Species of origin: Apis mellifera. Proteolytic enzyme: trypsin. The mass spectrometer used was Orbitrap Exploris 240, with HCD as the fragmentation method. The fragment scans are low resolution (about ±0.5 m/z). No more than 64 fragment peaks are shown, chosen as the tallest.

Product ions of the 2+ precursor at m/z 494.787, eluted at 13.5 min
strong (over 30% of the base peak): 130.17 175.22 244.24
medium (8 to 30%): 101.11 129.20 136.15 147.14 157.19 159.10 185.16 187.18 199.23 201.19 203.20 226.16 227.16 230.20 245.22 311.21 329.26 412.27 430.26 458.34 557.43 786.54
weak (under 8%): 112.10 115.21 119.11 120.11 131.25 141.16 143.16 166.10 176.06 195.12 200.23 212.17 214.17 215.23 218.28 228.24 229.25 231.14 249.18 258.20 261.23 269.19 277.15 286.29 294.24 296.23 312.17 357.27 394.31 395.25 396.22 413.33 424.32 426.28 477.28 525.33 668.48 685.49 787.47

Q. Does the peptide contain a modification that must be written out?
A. No, none to report.

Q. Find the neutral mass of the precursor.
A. Result 987.559 Da; calc: (m/z − 1.00728) × 2.

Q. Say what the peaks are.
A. 244.24 (y2) | 130.17 (y1-NH3) | 175.22 (a2) | 185.16 (b2-H2O) | 203.20 (b2) | 129.20 (y1-H2O) | 147.14 (y1) | 226.16 (y2-H2O) | 557.43 (y5) | 786.54 (y7) | 458.34 (y4) | 357.27 (y3) | 685.49 (y6) | 286.29 (b3-H2O) | 787.47 (y7 isotope) | 668.48 (y6-NH3)

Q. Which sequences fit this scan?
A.
* TTTQVTIPK, probability 99%